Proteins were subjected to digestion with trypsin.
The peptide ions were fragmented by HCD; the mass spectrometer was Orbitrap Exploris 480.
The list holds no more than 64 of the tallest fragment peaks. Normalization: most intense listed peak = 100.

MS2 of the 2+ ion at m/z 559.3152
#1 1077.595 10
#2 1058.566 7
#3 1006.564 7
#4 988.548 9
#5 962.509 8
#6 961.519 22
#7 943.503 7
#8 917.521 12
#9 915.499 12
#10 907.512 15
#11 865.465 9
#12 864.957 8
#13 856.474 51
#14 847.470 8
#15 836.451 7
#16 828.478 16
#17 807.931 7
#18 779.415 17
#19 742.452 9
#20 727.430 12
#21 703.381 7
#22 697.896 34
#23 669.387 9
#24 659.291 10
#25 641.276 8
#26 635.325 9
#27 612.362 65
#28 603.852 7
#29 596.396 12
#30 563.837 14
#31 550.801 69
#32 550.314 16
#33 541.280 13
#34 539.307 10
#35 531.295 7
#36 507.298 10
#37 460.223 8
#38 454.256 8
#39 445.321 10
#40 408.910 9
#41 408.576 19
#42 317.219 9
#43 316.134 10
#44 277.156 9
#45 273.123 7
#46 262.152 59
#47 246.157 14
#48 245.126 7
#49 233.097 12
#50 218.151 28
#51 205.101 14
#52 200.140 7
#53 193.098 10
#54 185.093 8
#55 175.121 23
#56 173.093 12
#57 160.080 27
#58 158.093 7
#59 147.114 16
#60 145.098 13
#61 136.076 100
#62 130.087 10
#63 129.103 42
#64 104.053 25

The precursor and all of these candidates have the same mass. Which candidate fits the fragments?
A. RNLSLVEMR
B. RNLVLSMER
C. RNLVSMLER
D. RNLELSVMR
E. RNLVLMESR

RNLVLMESR (E). The counts of b and y ions that match are 4 for A, 6 for B, 5 for C, 4 for D and 9 for E.

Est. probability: 0.99
Fragment annotation: 104.053 -> immonium M; 158.093 -> y1-NH3; 175.121 -> y1; 245.126 -> y2-NH3; 262.152 -> y2; 550.314 -> prec-H2O^2; 550.801 -> prec-NH3^2; 596.396 -> b5; 635.325 -> y5; 727.430 -> b6; 828.478 -> a7; 847.470 -> y7; 856.474 -> b7; 943.503 -> b8; 961.519 -> y8